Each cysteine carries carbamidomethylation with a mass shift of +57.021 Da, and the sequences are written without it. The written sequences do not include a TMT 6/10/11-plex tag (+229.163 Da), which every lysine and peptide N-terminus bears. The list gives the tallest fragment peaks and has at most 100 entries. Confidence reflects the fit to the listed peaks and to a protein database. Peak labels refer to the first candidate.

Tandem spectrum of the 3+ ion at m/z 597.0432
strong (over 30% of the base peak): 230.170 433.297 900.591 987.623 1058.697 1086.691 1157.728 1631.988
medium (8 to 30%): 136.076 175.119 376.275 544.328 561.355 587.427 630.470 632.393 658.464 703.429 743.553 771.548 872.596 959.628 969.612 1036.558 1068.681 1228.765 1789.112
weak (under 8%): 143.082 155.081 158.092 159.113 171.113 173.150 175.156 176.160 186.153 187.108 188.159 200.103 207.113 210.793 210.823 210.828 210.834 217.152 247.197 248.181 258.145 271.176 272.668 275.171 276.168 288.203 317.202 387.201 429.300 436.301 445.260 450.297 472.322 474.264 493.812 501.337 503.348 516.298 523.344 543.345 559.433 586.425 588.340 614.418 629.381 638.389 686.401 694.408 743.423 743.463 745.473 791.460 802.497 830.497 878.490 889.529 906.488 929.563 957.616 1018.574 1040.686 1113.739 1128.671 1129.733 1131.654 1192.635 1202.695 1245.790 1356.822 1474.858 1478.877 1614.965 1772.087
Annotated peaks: 376.275 y1 | 433.297 y2 | 217.152 y2++ | 561.355 y3 | 632.393 y4 | 703.429 y5 | 802.497 y6 | 889.529 y7 | 1018.574 y8 | 1131.654 y9 | 1202.695 y10 | 587.427 b1 | 658.464 b2 | 771.548 b3 | 900.591 b4 | 987.623 b5 | 1086.691 b6 | 1157.728 b7 | 1228.765 b8 | 1356.822 b9 | 543.345 y3-H2O | 544.328 y3-NH3 | 272.668 y3-NH3++ | 686.401 y5-NH3 | 969.612 b5-H2O | 1068.681 b6-H2O | 559.433 a1 | 630.470 a2 | 743.553 a3 | 872.596 a4 | 959.628 a5 | 1058.697 a6 | 1129.733 a7 | 1789.112 parent | 143.082 int. AA | 159.113 int. SV-CO | 171.113 int. VA | 187.108 int. SV | 200.103 int. AQ | 258.145 int. SVA | 230.170 cleaved tag
Sequence: KAIESVAAQGK, very high
Formula: C71[13C]12H144N17[15N]3O22 | Calculated monoisotopic mass: 1788.1078 Da | Error: +0.0 ppm | Matched intensity: 77% | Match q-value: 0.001 | Measured neutral mass: 1788.108 Da | Order not fixed by the main ion series: none

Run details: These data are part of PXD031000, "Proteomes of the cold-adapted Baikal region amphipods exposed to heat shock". Conditions of this sample: organism: Eulimnogammarus cyaneus; material: whole body; mixed conditions: heat shock (24.6 °C, 24 h), control 6 °C before and after exposition, pooled reference. Protein digestion was performed with trypsin. Spectrometer: Q Exactive. Fragments with a clear isotope pattern were recalculated as singly charged ions.